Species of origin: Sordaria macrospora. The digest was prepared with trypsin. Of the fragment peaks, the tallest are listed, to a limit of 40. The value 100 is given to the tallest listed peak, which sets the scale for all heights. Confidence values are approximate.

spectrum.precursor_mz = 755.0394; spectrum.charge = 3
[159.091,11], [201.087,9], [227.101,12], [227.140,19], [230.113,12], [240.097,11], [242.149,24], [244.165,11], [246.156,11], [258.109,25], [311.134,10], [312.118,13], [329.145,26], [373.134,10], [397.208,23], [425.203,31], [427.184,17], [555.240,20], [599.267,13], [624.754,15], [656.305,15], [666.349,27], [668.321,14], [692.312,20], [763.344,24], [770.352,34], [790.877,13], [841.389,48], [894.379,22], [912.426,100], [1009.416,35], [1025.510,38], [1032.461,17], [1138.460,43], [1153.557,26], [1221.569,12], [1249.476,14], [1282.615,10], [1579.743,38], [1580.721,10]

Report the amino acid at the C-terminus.
Arginine, i.e. R.

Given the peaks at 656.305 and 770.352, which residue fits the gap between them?
The spacing comes out at 114.047. That corresponds to asparagine (N), residue mass 114.043.

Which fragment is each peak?
246.156: y2, 656.305: y6, 770.352: y7, 841.389: y8, 912.426: y9, 1025.510: y10, 1282.615: y12, 1579.743: y15, 258.109: b2, 329.145: b3, 668.321: y13-H2O++, 240.097: b2-H2O, 311.134: b3-H2O, 312.118: b3-NH3, 425.203: b4-NH3, 666.349: b6-H2O, 1221.569: b11-NH3, 230.113: a2, 201.087: int. EA, 227.101: int. EP, 242.149: int. QI, 427.184: int. EPEA, 555.240: int. PEAEQ

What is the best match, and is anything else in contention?
QEALLEPEAEQIAANGSHEAR (prob. 99%)

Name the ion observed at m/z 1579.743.
m/z 1579.743 represents y15, namely the last 15 residues (PEAEQIAANGSHEAR), charge 1+.

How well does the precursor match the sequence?
Theoretical m/z 755.0365; mass error +3.8 ppm.

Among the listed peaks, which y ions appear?
y2, y6, y7, y8, y9, y10, y12 and y15.